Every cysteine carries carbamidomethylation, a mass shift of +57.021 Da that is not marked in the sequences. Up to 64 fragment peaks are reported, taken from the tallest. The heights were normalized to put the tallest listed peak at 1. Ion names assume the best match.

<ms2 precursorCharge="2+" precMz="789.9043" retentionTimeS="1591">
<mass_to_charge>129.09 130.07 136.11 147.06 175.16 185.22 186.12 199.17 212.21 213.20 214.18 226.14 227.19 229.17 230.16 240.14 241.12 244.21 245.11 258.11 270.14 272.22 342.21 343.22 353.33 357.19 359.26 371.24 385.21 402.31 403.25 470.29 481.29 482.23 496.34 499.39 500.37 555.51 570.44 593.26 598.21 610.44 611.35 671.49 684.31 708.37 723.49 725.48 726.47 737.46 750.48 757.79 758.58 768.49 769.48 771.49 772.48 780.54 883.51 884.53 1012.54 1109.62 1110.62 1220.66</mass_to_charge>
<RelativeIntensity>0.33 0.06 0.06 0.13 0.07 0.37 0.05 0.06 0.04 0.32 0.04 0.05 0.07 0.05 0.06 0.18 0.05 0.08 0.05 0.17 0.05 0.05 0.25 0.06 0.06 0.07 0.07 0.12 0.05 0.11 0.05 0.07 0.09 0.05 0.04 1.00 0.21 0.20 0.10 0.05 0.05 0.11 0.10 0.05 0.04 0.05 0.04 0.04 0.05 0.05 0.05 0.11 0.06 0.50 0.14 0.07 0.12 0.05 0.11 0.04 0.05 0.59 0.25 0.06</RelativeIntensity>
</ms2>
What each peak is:
y1+ 147.06
y4+ 402.31
y5+ 499.39
y6+ 570.44
y7+ 671.49
y8+ 768.49
y9+ 883.51
y10+ 1012.54
y11+ 1109.62
y11++ 555.51
b2+ 213.20
b3+ 342.21
b4+ 470.29
y1-H2O+ 129.09
y5-H2O+ 481.29
y8-H2O+ 750.48
y12-NH3+ 1220.66
y12-H2O++ 610.44
a2+ 185.22
y5+ isotope 500.37
y8+ isotope 769.48
y9+ isotope 884.53
y11+ isotope 1110.62
Interpretation: LVEQPEDPTAPPSAK - 99%
Calculated mass: 1577.7937 Da | Precursor mass error: +0.2 ppm | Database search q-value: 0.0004 | Protein match: Glucosamine-6-phosphate isomerase (A0A913XXM3)

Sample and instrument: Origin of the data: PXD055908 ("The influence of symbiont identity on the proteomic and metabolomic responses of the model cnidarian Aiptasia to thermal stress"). The sample under study is from Exaiptasia diaphana. Sample conditions: material: host tissue fraction (symbionts removed). The proteins were cleaved with trypsin. Note that the data were acquired on Orbitrap Fusion Lumos with HCD fragmentation. Fragment tolerance: 0.5 m/z.